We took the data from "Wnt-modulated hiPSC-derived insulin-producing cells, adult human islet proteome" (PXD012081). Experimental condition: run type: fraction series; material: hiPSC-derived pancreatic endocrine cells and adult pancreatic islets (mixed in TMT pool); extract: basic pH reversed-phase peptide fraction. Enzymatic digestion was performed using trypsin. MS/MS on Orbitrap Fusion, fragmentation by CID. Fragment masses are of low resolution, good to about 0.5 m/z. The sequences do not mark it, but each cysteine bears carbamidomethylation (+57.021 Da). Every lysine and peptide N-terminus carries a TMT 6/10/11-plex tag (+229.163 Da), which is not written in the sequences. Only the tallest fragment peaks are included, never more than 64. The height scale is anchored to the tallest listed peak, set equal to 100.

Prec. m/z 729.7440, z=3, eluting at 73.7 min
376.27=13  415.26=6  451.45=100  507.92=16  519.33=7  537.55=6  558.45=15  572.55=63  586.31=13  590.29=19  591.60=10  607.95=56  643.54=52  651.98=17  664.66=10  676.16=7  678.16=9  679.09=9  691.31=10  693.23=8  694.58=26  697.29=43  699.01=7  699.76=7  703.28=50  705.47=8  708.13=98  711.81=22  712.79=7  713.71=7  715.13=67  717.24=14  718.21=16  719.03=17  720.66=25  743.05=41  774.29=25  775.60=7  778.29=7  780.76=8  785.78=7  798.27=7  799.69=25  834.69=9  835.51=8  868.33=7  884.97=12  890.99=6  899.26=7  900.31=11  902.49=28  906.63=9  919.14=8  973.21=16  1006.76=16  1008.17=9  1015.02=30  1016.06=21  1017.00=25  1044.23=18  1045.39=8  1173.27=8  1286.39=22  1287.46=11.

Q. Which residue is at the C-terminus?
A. R, that is, arginine.

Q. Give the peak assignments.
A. 519.33 is y4 | 590.29 is y5 +A | 703.28 is y6 +L | 774.29 is y7 +A | 902.49 is y8 +Q | 1286.39 is y12 | 507.92 is b5++ | 572.55 is b6++ +E | 607.95 is b7++ +A | 643.54 is b8++ +A | 743.05 is b10++ +QA | 799.69 is b11++ +L | 899.26 is b13++ +AQ | 451.45 is b4++ or y8++ | 1287.46 is y12 isotope

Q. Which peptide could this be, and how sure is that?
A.
* KAQDLEAAQALAQSER: 99%

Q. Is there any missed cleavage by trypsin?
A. Yes, 1; the enzyme did not cut after K1.